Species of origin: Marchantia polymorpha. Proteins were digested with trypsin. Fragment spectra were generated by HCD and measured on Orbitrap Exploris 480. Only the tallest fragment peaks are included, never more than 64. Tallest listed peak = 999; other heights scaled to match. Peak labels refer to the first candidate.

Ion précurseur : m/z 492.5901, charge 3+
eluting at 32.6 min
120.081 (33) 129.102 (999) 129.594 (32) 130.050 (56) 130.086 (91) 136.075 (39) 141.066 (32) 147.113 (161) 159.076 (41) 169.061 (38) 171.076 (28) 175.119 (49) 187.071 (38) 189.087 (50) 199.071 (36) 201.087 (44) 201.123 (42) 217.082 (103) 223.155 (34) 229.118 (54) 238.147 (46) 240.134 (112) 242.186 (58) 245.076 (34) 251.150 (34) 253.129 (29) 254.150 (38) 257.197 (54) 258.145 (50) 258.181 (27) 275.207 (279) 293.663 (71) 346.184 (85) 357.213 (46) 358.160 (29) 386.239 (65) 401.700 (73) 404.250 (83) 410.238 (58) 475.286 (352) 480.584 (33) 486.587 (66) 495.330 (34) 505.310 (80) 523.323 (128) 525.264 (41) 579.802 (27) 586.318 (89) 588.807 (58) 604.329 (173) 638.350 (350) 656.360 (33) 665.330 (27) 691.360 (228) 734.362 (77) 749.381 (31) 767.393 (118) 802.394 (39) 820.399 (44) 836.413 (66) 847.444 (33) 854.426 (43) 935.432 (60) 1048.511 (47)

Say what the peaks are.
129.102 [y1-H2O], 129.594 [y2-NH3++], 130.086 [y1-NH3], 147.113 [y1], 159.076 [a2], 169.061 [b2-H2O], 187.071 [b2], 189.087 [internal-ES-CO], 199.071 [internal-ES-H2O], 201.087 [internal-EA], 201.123 [internal-LD-CO], 217.082 [internal-ES], 229.118 [internal-LD], 238.147 [y4++], 240.134 [internal-EK-H2O], 242.186 [internal-LK], 245.076 [internal-DE], 257.197 [y2-H2O], 258.145 [internal-EK], 258.181 [y2-NH3], 275.207 [y2], 293.663 [y5-H2O++], 346.184 [y6++], 357.213 [internal-KLD], 358.160 [internal-LDE], 386.239 [y3-H2O], 401.700 [y7-H2O++], 404.250 [y3], 410.238 [b4-H2O], 475.286 [y4], 486.587 [parent-H2O+++], 523.323 [b5-H2O], 579.802 [y10-H2O++], 586.318 [y5-H2O], 588.807 [y10++], 604.329 [y5], 638.350 [b6-H2O], 656.360 [b6], 665.330 [b12++], 691.360 [y6], 767.393 [b7-H2O], 802.394 [y7-H2O], 820.399 [y7], 854.426 [b8-H2O], 935.432 [y8], 1048.511 [y9]

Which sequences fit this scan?
1. EGLKLDESEAEKK 99%

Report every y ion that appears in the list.
y1, y2, y3, y4, y5, y6, y7, y8, y9 and y10.

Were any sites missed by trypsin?
Missed after K4 and K12; count 2.